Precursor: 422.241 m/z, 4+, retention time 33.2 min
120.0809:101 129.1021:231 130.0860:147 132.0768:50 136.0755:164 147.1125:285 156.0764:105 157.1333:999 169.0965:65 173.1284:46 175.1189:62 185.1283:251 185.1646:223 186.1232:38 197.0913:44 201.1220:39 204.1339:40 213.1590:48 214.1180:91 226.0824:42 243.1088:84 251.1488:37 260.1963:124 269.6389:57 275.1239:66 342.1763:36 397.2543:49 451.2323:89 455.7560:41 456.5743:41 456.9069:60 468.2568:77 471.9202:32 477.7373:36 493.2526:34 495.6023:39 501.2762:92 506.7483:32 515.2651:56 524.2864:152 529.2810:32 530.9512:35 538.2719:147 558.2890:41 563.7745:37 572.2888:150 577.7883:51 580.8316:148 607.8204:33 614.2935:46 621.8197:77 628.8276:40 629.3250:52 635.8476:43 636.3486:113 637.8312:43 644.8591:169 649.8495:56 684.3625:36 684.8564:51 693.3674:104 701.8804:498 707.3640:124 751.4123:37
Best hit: ALVNQLHERVEHIK (confident, 99%)
Modifications: none; Calculated monoisotopic mass: 1684.9373 Da; Measured neutral mass: 1684.935 Da; Residues the ladder does not order: A1-L2, Q5-L6, E8-V10
Peaks accounted for:
y1 147.1125
y2 260.1963
y3 397.2543
y7 2+ 455.7560
y8 2+ 524.2864
y10 2+ 644.8591
y11 2+ 701.8804
y11 3+ 468.2568
y12 2+ 751.4123
y12 3+ 501.2762
b2 185.1283
b10 2+ 580.8316
y1-H2O 129.1021
y1-NH3 130.0860
y10-H2O 2+ 635.8476
y11-NH3 2+ 693.3674
b11-H2O 2+ 636.3486
a2 157.1333
internal-LV-CO 185.1646
internal-VN-CO 186.1232
internal-LV 213.1590
internal-VN 214.1180
internal-NQ 243.1088
internal-LH 251.1488
internal-VNQ 342.1763
internal-NQLH 493.2526

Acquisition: This sample is of Homo sapiens origin. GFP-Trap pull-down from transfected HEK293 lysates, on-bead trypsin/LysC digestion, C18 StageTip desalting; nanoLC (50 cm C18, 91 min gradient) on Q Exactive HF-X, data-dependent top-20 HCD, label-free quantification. Experimental condition: strain: HEK293; material: cell lysate; extract: GFP-Trap affinity pull-down. enzyme=trypsin. Data were collected with HCD fragmentation on Q Exactive HF-X.